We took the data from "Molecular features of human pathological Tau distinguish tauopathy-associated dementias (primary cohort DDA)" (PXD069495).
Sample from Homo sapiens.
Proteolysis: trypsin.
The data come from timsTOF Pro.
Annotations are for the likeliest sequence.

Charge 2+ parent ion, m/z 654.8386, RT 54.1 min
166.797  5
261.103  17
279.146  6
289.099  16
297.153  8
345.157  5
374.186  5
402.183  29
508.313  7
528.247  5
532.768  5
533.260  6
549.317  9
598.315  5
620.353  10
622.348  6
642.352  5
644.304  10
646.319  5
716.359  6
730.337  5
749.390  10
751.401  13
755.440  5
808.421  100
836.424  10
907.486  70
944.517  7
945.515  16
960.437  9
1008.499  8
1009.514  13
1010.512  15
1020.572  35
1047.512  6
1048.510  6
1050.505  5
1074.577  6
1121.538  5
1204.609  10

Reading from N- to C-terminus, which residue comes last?
Lysine, written K.

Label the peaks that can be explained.
y4	508.313
y5 +N	622.348
y6 +E	751.401
y7 +G	808.421
y8 +V	907.486
y9 +L	1020.572
b2 +NC(pam)	289.099
b3 +L	402.183
a2	261.103
a3	374.186
precursor-NH3^2+	646.319

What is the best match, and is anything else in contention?
NC(pam)LVGENFTIK
Confidence in the match: 99%

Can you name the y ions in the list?
y4, y5, y6, y7, y8 and y9.